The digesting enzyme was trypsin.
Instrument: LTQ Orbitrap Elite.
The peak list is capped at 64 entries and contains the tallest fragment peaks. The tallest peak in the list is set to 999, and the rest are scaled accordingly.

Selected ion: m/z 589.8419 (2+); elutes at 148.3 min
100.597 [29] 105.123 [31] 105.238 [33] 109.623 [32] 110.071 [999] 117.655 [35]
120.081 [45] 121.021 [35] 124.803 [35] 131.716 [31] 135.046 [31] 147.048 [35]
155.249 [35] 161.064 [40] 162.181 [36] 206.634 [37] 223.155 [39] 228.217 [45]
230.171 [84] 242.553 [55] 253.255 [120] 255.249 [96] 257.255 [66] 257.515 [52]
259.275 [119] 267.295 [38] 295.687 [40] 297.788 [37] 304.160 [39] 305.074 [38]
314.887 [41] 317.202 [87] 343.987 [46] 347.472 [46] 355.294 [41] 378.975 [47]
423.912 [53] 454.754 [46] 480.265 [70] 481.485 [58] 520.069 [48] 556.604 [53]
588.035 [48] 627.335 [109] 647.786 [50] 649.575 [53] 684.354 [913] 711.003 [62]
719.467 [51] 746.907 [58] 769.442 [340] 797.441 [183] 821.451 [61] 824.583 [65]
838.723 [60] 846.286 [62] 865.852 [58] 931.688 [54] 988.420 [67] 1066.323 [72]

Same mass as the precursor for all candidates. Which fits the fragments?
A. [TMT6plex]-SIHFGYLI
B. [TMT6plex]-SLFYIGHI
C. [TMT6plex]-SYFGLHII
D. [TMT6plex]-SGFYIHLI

C ([TMT6plex]-SYFGLHII). Counting the matched b and y ions gives 1 for A, 1 for B, 5 for C and 3 for D.

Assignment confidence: 85%
Fragment matches:
317.20: b1
480.27: b2
627.34: b3
684.35: b4
797.44: b5
769.44: a5
110.07: Imm-H
120.08: Imm-F
230.17: tag ion